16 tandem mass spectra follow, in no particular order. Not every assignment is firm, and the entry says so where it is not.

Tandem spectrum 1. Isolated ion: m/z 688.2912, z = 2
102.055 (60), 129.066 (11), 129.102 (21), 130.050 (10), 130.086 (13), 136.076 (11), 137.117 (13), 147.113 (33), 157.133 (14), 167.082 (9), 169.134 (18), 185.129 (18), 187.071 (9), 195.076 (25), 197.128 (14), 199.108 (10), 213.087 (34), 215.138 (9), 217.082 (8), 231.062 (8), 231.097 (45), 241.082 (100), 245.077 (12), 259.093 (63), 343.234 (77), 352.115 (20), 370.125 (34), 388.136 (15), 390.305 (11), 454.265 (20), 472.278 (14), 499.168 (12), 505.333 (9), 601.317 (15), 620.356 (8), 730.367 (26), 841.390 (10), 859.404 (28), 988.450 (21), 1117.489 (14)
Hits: {"EEEEEEEEPVK": "99%"}
Modified residues: none
Cleavages seen: 8 of 10
Organism: Homo sapiens
Fragment annotation: a(1)+ at 102.055, y(1)-H2O+ at 129.102, y(1)-NH3+ at 130.086, y(1)+ at 147.113, int PV-CO at 169.134, int PV at 197.128, a(2)+ at 231.097, b(2)-H2O+ at 241.082, b(2)+ at 259.093, y(3)+ at 343.234, b(3)-H2O+ at 370.125, b(3)+ at 388.136, y(4)-H2O+ at 454.265, y(4)+ at 472.278, b(4)-H2O+ at 499.168, y(5)+ at 601.317, y(6)+ at 730.367, y(7)-H2O+ at 841.390, y(7)+ at 859.404, y(8)+ at 988.450, y(9)+ at 1117.489

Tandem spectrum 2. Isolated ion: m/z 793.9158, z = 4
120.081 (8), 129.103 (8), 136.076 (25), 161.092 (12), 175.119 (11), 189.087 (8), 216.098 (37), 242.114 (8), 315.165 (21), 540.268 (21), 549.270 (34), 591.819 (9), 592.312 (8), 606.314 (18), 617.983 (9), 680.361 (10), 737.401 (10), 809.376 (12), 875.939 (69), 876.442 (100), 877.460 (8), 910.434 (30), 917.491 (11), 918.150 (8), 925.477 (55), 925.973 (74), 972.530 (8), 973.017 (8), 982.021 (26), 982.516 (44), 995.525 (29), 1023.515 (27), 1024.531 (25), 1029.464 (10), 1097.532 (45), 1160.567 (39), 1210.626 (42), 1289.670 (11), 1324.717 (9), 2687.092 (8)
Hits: {"TSAYYRGAVGALLVYDIAKHLTYENVER": "90%"}
Modified residues: none
Cleavages seen: 13 of 27
Fragment annotation: imm. Y at 136.076, a(2)+ at 161.092, y(1)+ at 175.119, b(2)+ at 189.087, b(3)-H2O+ at 242.114, b(11)-H2O++ at 540.268, b(11)++ at 549.270, y(11)++ at 680.361, y(6)+ at 809.376, y(14)++ at 875.939, y(14)++ isotope at 876.442, y(7)+ at 910.434, y(24)+++ at 917.491, y(15)++ at 925.477, y(15)++ isotope at 925.973, y(16)-H2O++ at 973.017, y(16)++ at 982.021, y(16)++ isotope at 982.516, y(26)+++ at 995.525, y(8)+ at 1023.515, y(27)+++ at 1024.531, b(11)+ at 1097.532, y(9)+ at 1160.567, b(12)+ at 1210.626

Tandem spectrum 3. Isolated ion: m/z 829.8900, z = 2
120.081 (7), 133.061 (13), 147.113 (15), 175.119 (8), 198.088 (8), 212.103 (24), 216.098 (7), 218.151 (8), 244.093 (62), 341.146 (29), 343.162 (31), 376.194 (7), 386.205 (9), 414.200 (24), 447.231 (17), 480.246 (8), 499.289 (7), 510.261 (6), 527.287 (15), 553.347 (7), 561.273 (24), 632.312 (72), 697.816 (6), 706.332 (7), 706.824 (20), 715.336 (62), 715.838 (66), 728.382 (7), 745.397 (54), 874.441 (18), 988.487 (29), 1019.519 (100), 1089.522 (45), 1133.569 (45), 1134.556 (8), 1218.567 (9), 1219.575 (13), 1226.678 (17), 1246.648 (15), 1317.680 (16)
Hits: {"LDPNETNEIANANSR picked at isotope +1": "75%", "LDPN(+0.98)ETNEIANANSR": "10%"}
The 1 Da shift has two readings: isotope or deamidation.
Organism: Homo sapiens
Fragment annotation for the leading candidate: y(1)+ at 175.119, int PNE at 341.146, y(3)+ at 376.194, y(4)+ at 447.231, y(5)+ at 561.273, y(6)+ at 632.312, y(13)-H2O++ at 706.332, y(13)-NH3++ at 706.824, y(13)++ at 715.336, y(13)++ isotope at 715.838, y(7)+ at 745.397, y(8)+ at 874.441, y(9)+ at 988.487, y(10)+ at 1089.522, y(11)+ at 1218.567, y(11)+ isotope at 1219.575

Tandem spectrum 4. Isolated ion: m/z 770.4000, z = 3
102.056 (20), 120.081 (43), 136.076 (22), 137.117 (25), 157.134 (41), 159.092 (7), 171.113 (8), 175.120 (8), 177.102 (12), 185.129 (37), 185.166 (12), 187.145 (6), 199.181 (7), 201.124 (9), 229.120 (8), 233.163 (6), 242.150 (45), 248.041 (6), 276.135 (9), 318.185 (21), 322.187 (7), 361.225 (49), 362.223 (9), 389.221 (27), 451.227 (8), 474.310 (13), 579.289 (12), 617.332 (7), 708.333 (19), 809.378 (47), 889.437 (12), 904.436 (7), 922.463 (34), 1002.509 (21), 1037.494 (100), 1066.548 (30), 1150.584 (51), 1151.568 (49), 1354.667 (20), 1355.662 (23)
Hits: {"(+42.01)-TTMPVAKLAGFLDLTEQEFR": "98%"}
Modified residues: acetylation on the N-terminus
Cleavages seen: 10 of 19
Organism: Homo sapiens
Fragment annotation: imm. E at 102.056, imm. F at 120.081, y(1)+ at 175.120, int LAG at 242.150, int AGF at 276.135, y(2)+ at 322.187, int LAGF at 389.221, y(3)+ at 451.227, y(4)+ at 579.289, y(5)+ at 708.333, y(6)+ at 809.378, y(7)+ at 922.463, y(8)+ at 1037.494, y(9)+ at 1150.584, y(11)+ at 1354.667, y(11)+ isotope at 1355.662

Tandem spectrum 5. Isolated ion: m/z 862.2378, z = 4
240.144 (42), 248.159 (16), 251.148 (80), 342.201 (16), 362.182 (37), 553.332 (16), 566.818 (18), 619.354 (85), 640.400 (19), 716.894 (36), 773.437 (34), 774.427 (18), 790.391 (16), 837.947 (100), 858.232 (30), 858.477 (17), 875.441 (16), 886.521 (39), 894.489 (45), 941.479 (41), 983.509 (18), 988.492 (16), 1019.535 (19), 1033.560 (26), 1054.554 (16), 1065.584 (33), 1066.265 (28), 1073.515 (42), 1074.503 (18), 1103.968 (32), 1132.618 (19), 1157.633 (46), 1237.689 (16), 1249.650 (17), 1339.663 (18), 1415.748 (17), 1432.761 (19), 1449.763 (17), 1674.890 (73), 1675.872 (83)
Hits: {"HLEGNKLQVLGKDLLLPQPDLRYLFLNGNK": "90%"}
Modified residues: none
Cleavages seen: 8 of 29
Organism: Homo sapiens
Fragment annotation: b(2)+ at 251.148, int DLL at 342.201, b(3)-H2O+ at 362.182, b(10)++ at 566.818, y(10)++ at 619.354, b(13)++ at 716.894, b(14)++ at 773.437, b(7)-H2O+ at 774.427, y(14)++ at 837.947, b(16)++ at 886.521, y(15)++ at 894.489, y(20)++ at 1157.633, y(10)+ at 1237.689, b(13)-NH3+ at 1415.748, y(12)-NH3+ at 1432.761, y(12)+ at 1449.763, y(14)+ at 1674.890

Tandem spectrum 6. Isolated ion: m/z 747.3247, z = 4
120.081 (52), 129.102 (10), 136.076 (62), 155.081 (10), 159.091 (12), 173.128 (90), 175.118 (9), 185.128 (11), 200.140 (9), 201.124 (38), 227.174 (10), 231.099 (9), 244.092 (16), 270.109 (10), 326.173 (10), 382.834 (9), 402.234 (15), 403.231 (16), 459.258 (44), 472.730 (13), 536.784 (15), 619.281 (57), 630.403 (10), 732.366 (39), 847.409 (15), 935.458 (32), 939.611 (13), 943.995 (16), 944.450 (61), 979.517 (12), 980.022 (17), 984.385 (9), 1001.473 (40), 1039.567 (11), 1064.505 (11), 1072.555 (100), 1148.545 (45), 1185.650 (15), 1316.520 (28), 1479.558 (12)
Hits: {"SLDQTDMHGDSEYNIMFGPDIC(+57.02)GPGTK picked at isotope +1": "90%"}
Modified residues: carbamidomethylation on C22
Cleavages seen: 11 of 26
Organism: Homo sapiens
Fragment annotation: imm. F at 120.081, y(1)-H2O+ at 129.102, imm. Y at 136.076, int GP at 155.081, a(2)+ at 173.128, b(2)+ at 201.124, int DQ at 244.092, int GPD at 270.109, int PDI at 326.173, y(4)+ at 402.234, y(5)+ at 459.258, y(9)++ at 472.730, y(6)+ at 619.281, y(7)+ at 732.366, y(8)+ at 847.409, y(9)+ at 944.450, b(17)-NH3++ at 984.385, y(10)+ at 1001.473, y(11)+ at 1148.545, b(12)+ at 1316.520, b(13)+ at 1479.558

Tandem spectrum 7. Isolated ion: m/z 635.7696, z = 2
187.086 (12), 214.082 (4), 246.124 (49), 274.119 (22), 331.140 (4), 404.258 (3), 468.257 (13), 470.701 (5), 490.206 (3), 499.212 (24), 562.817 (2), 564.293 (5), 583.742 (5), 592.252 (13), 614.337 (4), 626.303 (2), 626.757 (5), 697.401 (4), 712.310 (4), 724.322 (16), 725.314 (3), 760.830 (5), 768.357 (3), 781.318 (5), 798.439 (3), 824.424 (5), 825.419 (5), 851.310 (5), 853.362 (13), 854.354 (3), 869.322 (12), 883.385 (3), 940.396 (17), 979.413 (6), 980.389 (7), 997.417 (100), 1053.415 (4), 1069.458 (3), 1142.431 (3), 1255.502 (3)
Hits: {"SWGSEC(+57.02)C(+57.02)TRK": "99%"}
Modified residues: carbamidomethylation on C6 and carbamidomethylation on C7
Cleavages seen: 7 of 9
Organism: Homo sapiens
Fragment annotation: a(2)+ at 246.124, b(2)+ at 274.119, b(3)+ at 331.140, y(3)+ at 404.258, y(7)++ at 470.701, y(8)-H2O++ at 490.206, y(8)++ at 499.212, y(4)+ at 564.293, y(9)-NH3++ at 583.742, y(9)++ at 592.252, p-H2O++ at 626.757, y(5)+ at 724.322, y(6)+ at 853.362, y(7)+ at 940.396, y(8)-H2O+ at 979.413, y(8)-NH3+ at 980.389, y(8)+ at 997.417

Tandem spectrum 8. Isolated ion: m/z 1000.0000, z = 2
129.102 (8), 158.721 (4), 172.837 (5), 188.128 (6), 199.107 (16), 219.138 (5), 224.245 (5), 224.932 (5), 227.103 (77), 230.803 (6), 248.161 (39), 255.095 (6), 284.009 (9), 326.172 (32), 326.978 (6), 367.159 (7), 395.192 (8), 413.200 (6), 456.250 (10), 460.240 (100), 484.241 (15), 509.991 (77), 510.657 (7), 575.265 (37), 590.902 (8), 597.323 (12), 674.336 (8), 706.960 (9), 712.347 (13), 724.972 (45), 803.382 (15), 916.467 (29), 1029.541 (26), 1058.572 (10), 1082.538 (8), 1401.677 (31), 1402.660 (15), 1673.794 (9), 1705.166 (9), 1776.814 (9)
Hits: {"PEVSALDQEIIEVDPDTK picked at isotope +1": "90%"}
Modified residues: none
Cleavages seen: 13 of 17
Organism: Homo sapiens
Fragment annotation: y(1)-H2O+ at 129.102, a(2)+ at 199.107, b(2)+ at 227.103, y(2)+ at 248.161, b(3)+ at 326.172, b(4)-H2O+ at 395.192, b(4)+ at 413.200, a(5)+ at 456.250, y(4)+ at 460.240, b(5)+ at 484.241, y(5)+ at 575.265, b(6)+ at 597.323, y(6)+ at 674.336, b(7)+ at 712.347, y(7)+ at 803.382, y(8)+ at 916.467, y(9)+ at 1029.541, b(10)+ at 1082.538, y(12)+ at 1401.677

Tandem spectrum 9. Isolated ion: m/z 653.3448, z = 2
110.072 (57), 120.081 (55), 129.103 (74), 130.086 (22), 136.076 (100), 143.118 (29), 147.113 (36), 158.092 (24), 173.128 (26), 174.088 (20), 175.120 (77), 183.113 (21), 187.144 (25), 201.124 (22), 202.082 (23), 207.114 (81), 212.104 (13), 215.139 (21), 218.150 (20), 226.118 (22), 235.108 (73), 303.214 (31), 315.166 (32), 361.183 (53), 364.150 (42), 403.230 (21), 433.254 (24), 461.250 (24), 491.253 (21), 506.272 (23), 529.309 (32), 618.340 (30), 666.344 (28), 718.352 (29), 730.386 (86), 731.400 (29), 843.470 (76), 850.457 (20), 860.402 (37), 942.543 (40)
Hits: {"AYEVLSNPEKR": "99%"}
Modified residues: none
Cleavages seen: 7 of 10
Organism: Homo sapiens
Fragment annotation: imm. Y at 136.076, y(1)-NH3+ at 158.092, int LS-CO at 173.128, int SN-CO at 174.088, y(1)+ at 175.120, int LS-H2O at 183.113, int LS at 201.124, int SN at 202.082, a(2)+ at 207.114, int NP at 212.104, b(2)+ at 235.108, y(2)+ at 303.214, int LSN at 315.166, b(3)+ at 364.150, y(4)+ at 529.309, y(6)+ at 730.386, y(7)+ at 843.470, y(8)+ at 942.543

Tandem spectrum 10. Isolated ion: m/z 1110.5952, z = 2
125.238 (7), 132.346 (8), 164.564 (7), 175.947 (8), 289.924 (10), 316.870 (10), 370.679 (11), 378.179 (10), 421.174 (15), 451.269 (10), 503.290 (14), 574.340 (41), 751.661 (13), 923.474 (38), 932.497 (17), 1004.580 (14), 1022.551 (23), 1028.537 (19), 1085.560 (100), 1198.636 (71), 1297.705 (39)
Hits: {"HLQPSGRFVIGGPQGDAGLTGR": "60%"}
Fragment annotation: y(5)+ at 503.290, y(6)+ at 574.340, b(8)+ at 923.474, b(9)+ at 1022.551, y(11)+ at 1028.537, y(12)+ at 1085.560, y(13)+ at 1198.636, y(14)+ at 1297.705

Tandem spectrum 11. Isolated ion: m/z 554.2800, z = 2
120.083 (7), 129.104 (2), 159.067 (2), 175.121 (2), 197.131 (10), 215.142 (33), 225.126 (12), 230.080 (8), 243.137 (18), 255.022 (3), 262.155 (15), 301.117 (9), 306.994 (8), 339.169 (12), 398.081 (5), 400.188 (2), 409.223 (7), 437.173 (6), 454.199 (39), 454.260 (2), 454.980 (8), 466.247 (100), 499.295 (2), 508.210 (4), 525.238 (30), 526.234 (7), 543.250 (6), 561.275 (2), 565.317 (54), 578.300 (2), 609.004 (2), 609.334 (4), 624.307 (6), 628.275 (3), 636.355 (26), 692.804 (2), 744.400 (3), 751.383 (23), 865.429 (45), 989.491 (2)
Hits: {"ELNDAVGFSR": "99%"}
Modified residues: none
Cleavages seen: 8 of 9
Organism: Homo sapiens
Fragment annotation: imm. F at 120.083, y(1)+ at 175.121, a(2)+ at 215.142, b(2)-H2O+ at 225.126, int ND at 230.080, b(2)+ at 243.137, y(2)+ at 262.155, int NDA at 301.117, b(3)-H2O+ at 339.169, int NDAV at 400.188, y(3)+ at 409.223, b(4)-H2O+ at 454.199, y(4)+ at 466.247, b(5)-H2O+ at 525.238, b(5)+ at 543.250, y(5)+ at 565.317, b(6)-H2O+ at 624.307, y(6)+ at 636.355, y(7)+ at 751.383, y(8)+ at 865.429

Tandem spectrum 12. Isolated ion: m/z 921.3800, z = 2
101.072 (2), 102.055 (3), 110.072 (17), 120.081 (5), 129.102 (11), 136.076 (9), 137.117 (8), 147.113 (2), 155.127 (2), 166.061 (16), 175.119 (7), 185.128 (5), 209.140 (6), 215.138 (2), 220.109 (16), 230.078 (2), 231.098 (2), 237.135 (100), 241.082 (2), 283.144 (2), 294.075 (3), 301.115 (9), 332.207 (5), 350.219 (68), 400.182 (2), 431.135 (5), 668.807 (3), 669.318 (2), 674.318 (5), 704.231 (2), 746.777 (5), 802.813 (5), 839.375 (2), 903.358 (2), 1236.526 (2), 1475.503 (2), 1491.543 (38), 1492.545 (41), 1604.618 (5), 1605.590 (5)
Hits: {"VHIPNDDAQFDASHC(+57.02)D picked at isotope +1": "55%", "VHIPNDDAQ(+0.98)FDASHC(+57.02)D": "20%", "VHIPN(+0.98)DDAQFDASHC(+57.02)D": "10%"}
Organism: Homo sapiens
Fragment annotation for the leading candidate: imm. Q at 101.072, imm. H at 110.072, imm. F at 120.081, a(2)+ at 209.140, int ND at 230.078, b(2)+ at 237.135, y(2)+ at 294.075, b(3)-H2O+ at 332.207, b(3)+ at 350.219, y(3)+ at 431.135, y(6)+ at 704.231, y(14)++ at 802.813, y(13)+ at 1491.543, y(13)+ isotope at 1492.545, y(14)+ at 1604.618

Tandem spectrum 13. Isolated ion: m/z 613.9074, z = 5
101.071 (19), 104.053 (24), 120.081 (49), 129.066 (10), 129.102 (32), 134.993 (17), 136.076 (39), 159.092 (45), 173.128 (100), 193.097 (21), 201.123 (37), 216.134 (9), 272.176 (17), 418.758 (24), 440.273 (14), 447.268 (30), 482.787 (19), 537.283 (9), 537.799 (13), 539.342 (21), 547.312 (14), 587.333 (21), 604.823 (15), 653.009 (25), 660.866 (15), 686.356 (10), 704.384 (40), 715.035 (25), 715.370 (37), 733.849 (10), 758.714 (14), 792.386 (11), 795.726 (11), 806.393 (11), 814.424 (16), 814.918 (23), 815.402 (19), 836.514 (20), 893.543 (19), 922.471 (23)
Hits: {"SLSTFQQMWISKQEYDEAGPSIVHRK": "99%"}
Modified residues: none
Cleavages seen: 13 of 25
Fragment annotation: imm. Q at 101.071, imm. M at 104.053, imm. F at 120.081, int AG at 129.066, y(1)-H2O+ at 129.102, imm. Y at 136.076, imm. W at 159.092, a(2)+ at 173.128, b(2)+ at 201.123, int SK at 216.134, y(7)++ at 418.758, y(3)+ at 440.273, y(8)++ at 447.268, y(9)++ at 482.787, y(4)+ at 539.342, y(10)++ at 547.312, y(11)++ at 604.823, y(17)+++ at 653.009, y(12)++ at 686.356, y(18)+++ at 715.035, y(18)+++ isotope at 715.370, y(19)+++ at 758.714, b(7)+ at 792.386, y(14)-NH3++ at 806.393, y(7)+ at 836.514, y(8)+ at 893.543, y(16)++ at 922.471

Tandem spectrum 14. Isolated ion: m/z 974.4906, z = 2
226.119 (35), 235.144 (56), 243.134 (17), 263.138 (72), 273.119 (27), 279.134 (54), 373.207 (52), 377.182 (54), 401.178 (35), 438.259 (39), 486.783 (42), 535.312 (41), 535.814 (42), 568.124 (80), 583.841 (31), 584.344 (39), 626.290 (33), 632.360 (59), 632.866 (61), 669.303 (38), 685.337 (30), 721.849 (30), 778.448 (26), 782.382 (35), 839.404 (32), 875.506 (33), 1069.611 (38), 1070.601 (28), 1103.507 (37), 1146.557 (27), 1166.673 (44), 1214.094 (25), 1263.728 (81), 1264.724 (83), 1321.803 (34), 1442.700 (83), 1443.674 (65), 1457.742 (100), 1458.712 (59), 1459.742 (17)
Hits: {"(+42.01)-NEGDRAPPPPPPPPPSGAR": "60%", "M(+15.99)AEFIGQTGTVHRITDR": "10%"}
Fragment annotation for the leading candidate: b(14)-H2O+ at 1443.674

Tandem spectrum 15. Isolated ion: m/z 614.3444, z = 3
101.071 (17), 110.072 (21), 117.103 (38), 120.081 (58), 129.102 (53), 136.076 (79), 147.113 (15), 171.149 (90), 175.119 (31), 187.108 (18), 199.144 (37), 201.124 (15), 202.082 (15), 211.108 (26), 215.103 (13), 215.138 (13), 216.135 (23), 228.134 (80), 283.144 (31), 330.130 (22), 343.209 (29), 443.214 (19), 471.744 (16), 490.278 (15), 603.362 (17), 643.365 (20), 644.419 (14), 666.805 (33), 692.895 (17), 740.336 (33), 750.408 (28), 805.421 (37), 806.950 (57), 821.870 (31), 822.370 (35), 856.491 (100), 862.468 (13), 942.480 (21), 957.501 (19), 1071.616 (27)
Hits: {"VQIDVDVSKPDLTAALR picked at isotope +1": "90%"}
Modified residues: none
Cleavages seen: 7 of 16
Organism: Homo sapiens
Fragment annotation: imm. Q at 101.071, y(1)+ at 175.119, b(2)-NH3+ at 211.108, b(2)+ at 228.134, int DVD at 330.130, int IDVD at 443.214, y(12)++ at 643.365, y(13)++ at 692.895, y(14)++ at 750.408, y(15)++ at 806.950, y(8)+ at 856.491, y(16)-NH3++ at 862.468, y(10)+ at 1071.616

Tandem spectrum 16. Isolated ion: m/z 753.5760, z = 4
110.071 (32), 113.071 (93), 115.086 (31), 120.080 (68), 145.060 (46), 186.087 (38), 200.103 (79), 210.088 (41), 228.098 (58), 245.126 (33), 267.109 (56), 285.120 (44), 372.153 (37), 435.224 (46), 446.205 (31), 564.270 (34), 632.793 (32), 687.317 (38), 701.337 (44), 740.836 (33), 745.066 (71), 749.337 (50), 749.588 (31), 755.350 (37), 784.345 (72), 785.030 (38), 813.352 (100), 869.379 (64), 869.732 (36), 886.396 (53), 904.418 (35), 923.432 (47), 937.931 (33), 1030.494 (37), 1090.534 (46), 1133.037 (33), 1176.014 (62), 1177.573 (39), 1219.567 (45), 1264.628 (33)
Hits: {"R(+0.98)SGSGQSSGFGQHGSGSGQSSGFGQHESGSGK": "75%", "RSGSGQSSGFGQHGSGSGQSSGFGQHESGSGK picked at isotope +1": "5%", "RSGSGQ(+0.98)SSGFGQHGSGSGQSSGFGQHESGSGK": "5%"}
Organism: Homo sapiens
Fragment annotation for the leading candidate: imm. H at 110.071, imm. F at 120.080, int SG at 145.060, b(4)-H2O++ at 186.087, b(2)-NH3+ at 228.098, b(2)+ at 245.126, int HE at 267.109, b(3)-NH3+ at 285.120, b(4)-NH3+ at 372.153, y(5)+ at 435.224, b(5)+ at 446.205, y(6)+ at 564.270, y(13)++ at 632.793, y(22)+++ at 687.317, y(7)+ at 701.337, p-NH3++++ at 749.337, p-NH3++++ isotope at 749.588, y(25)+++ at 784.345, y(26)+++ at 813.352, y(19)++ at 869.379, y(9)+ at 886.396, y(25)++ at 1176.014

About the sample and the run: The sample under study is from Homo sapiens. MS/MS fragmentation: HCD.